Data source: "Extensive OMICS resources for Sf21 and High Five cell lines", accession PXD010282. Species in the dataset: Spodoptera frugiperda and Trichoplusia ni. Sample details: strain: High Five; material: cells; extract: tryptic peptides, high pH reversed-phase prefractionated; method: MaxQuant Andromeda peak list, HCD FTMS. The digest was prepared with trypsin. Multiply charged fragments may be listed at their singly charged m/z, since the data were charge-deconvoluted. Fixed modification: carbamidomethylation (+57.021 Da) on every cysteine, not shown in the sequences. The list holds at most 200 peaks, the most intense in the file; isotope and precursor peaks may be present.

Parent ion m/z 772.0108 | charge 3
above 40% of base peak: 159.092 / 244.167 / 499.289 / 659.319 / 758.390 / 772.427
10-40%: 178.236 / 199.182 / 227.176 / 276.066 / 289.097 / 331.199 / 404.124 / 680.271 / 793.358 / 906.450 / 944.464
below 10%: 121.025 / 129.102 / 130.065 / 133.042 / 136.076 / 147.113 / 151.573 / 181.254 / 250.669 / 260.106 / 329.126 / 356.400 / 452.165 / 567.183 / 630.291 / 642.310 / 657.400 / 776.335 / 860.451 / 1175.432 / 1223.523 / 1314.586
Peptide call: IIDCQYIDSDM(+15.99)WVCPASPK (confident)
Mods: oxidation on M11
Chemical formula: C100H152N24O33S3
Mass error: -0.4 ppm
Matched intensity: 76%
Bonds covered: 12 of 18
Source protein: Uncharacterized protein LOC113498483 isoform X1 (LOC113498483, A0A7E5W108)
Species: Trichoplusia ni
Precursor neutral mass: 2313.011 Da
Interpreted peaks:
147.113: y1
244.167: y2
331.199: y3
499.289: y5
659.319: y6
758.390: y7
944.464: y8
227.176: b2
630.291: b5
793.358: b6
906.450: b7
1223.523: b10
129.102: y1-H2O
776.335: b6-NH3
199.182: a2
260.106: int VC
276.066: int DC
289.097: int CQ
404.124: int DCQ
452.165: int CQY
133.042: immonium C(cam)
136.076: immonium Y
159.092: immonium W